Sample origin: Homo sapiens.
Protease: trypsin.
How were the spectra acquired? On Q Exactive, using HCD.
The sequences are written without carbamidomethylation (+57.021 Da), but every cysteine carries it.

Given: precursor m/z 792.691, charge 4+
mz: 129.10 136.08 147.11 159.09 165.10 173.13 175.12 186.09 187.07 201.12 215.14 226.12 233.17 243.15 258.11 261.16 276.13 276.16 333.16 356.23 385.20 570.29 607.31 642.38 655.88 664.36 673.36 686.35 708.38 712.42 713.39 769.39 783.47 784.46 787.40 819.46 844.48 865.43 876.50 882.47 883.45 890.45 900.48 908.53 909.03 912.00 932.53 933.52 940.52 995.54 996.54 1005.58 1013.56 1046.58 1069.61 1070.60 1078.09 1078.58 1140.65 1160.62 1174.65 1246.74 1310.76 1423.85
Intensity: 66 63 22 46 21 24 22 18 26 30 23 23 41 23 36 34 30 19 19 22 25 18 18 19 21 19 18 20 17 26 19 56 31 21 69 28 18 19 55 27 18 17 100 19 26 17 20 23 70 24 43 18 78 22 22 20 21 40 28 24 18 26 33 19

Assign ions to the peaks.
  147.11 y1
  276.16 y2
  607.31 y5
  819.46 y7
  1069.61 y9
  1140.65 y10
  1310.76 y12
  655.88 y12(2+)
  1423.85 y13
  712.42 y13(2+)
  783.47 y15(2+)
  876.50 y17(2+)
  912.00 y18(2+)
  940.52 y19(2+)
  1078.09 y21(2+)
  243.15 b2
  356.23 b3
  686.35 b6
  787.40 b7
  900.48 b8
  1013.56 b9
  1160.62 b10
  673.36 b12(2+)
  129.10 y1-H2O
  642.38 y6-CH4SO
  908.53 y19-CH4SO(2+)
  226.12 b2-NH3
  769.39 b7-H2O
  385.20 b7-H2O(2+)
  882.47 b8-H2O
  883.45 b8-NH3
  995.54 b9-H2O
  996.54 b9-NH3
  664.36 b12-H2O(2+)
  173.13 int. LS-CO
  186.09 int. QG
  187.07 int. GE
  201.12 int. LS
  215.14 int. TI
  233.17 int. LF-CO
  258.11 int. AGE
  261.16 int. LF
  333.16 int. FQG
  909.03 y19-CH4SO(2+) M+1
  1078.58 y21(2+) M+1

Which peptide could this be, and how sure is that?
- NKLSDQTILFQGAGEAALGIAHLIVM(ox)ALEK, probability 90%

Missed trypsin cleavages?
Total missed: 1 (after K2).

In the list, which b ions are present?
b2, b3, b6, b7, b8, b9, b10 and b12.

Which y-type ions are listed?
y1, y2, y5, y7, y9, y10, y12, y13, y15, y17, y18, y19 and y21.

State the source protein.
NADP-dependent malic enzyme (ME1, P48163), residues 290 to 319.